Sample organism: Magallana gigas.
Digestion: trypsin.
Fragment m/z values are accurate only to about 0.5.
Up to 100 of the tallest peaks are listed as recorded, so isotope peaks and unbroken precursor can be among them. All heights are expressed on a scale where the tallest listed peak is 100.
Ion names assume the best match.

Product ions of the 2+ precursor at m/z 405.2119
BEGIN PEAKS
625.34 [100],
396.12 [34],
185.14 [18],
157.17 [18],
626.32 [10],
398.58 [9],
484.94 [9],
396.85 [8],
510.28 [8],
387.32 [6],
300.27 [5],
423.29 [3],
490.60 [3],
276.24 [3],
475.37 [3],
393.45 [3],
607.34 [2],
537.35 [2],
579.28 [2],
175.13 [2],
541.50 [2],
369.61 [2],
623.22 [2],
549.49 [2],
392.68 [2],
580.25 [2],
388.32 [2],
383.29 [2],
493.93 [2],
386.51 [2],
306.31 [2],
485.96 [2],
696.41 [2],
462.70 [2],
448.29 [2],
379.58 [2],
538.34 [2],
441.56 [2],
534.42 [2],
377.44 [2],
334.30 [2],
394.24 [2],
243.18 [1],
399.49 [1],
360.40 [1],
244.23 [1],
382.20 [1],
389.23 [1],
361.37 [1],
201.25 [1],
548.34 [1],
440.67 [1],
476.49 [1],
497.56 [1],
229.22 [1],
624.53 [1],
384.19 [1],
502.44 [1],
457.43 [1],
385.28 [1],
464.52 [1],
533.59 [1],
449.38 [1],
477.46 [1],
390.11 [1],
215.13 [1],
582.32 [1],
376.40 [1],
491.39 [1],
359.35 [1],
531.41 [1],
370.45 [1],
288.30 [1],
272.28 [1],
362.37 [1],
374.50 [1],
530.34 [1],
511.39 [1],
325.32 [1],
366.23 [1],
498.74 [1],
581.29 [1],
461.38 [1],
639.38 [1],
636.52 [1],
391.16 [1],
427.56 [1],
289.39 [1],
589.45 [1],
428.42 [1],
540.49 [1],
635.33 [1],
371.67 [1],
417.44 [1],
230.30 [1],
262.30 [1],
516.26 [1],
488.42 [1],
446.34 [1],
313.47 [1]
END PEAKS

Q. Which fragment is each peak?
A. 175.13: y1+ +R, 276.24: y2+ +T, 423.29: y3+ +F, 510.28: y4+ +S, 625.34: y5+ +D, 185.14: b2+ +AI, 300.27: b3+ +D, 387.32: b4+ +S, 157.17: a2+ or y1-H2O+, 396.12: prec-H2O++, 388.32: b4+ isotope, 511.39: y4+ isotope, 626.32: y5+ isotope

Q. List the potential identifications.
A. AIDSFTR, probability 99%

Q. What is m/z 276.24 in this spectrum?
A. Identity of m/z 276.24: y2+ - the last 2 residues (TR), charge 1+.